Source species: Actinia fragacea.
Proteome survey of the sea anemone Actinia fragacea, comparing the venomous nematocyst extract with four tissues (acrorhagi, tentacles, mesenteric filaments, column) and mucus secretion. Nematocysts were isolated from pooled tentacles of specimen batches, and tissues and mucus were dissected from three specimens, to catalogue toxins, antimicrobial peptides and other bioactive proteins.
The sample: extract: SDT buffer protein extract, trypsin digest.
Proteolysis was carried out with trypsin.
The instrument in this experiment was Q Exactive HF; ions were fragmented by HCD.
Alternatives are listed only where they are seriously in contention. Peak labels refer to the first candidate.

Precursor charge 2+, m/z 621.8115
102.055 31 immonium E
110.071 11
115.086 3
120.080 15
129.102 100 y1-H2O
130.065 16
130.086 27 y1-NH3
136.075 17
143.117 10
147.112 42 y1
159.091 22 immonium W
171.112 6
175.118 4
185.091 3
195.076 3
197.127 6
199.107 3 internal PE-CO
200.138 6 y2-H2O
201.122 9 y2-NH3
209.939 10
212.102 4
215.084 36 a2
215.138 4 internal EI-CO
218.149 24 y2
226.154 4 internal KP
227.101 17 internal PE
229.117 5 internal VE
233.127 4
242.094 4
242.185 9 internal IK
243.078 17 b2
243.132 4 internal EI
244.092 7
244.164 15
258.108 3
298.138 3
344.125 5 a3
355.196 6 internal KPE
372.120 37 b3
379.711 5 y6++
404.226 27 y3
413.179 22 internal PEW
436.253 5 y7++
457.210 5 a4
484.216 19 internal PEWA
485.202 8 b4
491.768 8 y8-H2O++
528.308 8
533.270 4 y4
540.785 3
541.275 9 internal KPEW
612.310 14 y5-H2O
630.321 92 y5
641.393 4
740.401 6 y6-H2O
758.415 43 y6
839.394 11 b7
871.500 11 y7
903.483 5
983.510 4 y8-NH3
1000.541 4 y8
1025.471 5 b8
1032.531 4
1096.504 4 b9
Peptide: C(pyrocam)VEIKPEWAK (0.75)
Precursor neutral mass: 1241.608 Da